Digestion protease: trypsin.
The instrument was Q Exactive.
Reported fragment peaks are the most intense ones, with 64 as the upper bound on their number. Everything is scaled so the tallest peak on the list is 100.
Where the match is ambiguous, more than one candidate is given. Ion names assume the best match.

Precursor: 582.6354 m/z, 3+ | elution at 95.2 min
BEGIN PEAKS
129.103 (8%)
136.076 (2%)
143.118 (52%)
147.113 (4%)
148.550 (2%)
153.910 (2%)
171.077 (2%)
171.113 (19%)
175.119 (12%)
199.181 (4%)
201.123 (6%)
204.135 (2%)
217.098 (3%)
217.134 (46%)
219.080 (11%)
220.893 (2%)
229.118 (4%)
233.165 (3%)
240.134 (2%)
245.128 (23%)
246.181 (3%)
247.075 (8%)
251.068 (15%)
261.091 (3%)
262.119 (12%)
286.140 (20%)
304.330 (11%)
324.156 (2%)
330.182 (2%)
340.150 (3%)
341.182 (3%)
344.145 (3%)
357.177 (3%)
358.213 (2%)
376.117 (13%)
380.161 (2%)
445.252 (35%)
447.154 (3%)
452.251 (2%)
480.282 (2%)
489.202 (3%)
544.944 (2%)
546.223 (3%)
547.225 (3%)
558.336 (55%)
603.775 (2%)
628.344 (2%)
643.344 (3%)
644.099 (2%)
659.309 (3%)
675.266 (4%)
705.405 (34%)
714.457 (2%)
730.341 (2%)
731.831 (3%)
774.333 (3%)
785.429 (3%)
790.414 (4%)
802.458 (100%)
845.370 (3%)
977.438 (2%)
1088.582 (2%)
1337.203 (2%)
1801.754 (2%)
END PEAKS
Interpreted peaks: 143.12: a_2, 171.11: b_2, 175.12: y_1, 201.12: internal LD-CO, 217.13: internal PF-CO, 219.08: internal DM-CO, 229.12: internal LD, 245.13: internal PF, 247.08: internal DM, 261.09: internal ME, 286.14: b_3, 358.21: internal PFL, 376.12: internal DME, 445.25: y_4, 489.20: internal DMEL, 546.22: b_5, 558.34: y_5, 628.34: internal PFLGNV, 659.31: b_6, 705.41: y_6, 774.33: b_7, 785.43: y_7-NH3, 802.46: y_7, 845.37: b_8
Best hit: AVDMELDAVPFLGNVR, probability 99%
PTMs: none
Chemical formula: C77H124N20O24S
Theoretical neutral mass: 1744.8818 Da
Share of listed intensity explained: 77%
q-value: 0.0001
Observed mass: 1744.884 Da